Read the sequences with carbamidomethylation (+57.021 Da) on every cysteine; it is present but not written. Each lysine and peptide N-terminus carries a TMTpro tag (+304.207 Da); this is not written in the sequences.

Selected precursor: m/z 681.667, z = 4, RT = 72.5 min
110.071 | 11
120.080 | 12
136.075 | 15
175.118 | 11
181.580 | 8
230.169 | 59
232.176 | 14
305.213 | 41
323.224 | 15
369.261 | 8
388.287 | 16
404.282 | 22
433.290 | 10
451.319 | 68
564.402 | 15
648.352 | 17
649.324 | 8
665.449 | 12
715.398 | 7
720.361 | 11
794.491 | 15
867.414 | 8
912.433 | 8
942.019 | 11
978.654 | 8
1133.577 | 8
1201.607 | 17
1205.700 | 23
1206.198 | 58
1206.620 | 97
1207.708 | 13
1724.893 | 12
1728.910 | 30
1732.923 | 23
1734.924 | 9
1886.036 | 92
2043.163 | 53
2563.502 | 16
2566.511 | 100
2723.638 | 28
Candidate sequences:
1. KQIFEENKETLK [good]
Modified residues: only the fixed ones | Formula: C99[13C]28H211N21[15N]8O34 | Calculated monoisotopic mass: 2722.6375 Da | Matched intensity: 21% | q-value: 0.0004 | Measured neutral mass: 2722.639 Da | Order not fixed by the main ion series: F4-K8
Fragment annotation: y1 451.319, whole tag 305.213, prec 2723.638, y2 564.402, y4 794.491, y3 665.449, immonium F 120.080, b2 2+ 433.290, b1 2+ 369.261, b3 978.654

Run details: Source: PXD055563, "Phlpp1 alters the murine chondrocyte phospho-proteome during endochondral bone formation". Species: Mus musculus. Sample details: material: chondrocytes; extract: total protein (unenriched); fraction: 02. Enzyme used for proteolysis: trypsin. The instrument in this experiment was Orbitrap Fusion Lumos.